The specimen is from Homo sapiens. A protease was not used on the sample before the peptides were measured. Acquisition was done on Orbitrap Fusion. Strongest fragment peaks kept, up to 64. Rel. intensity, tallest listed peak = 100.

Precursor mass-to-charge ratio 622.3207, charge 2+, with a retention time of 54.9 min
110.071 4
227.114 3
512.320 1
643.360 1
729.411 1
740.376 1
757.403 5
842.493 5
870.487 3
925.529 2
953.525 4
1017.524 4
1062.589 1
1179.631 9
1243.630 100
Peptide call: RLLEMNLM[Oxidation]HA
Confidence: 99%
Monoisotopic mass: 1242.6213 Da | Error: +4.5 ppm | From protein: Clathrin heavy chain 1 (CLTC, Q00610) | Residues: 583-592 | Protein's organism: Homo sapiens | Measured neutral mass: 1242.627 Da
Peak labels: 110.07 (imm(H)), 227.11 (y2), 512.32 (b4), 643.36 (b5), 729.41 (a6), 740.38 (b6-NH3), 757.40 (b6), 842.49 (a7), 870.49 (b7), 953.53 (b8-CH4SO), 1017.52 (b8), 1243.63 (precursor)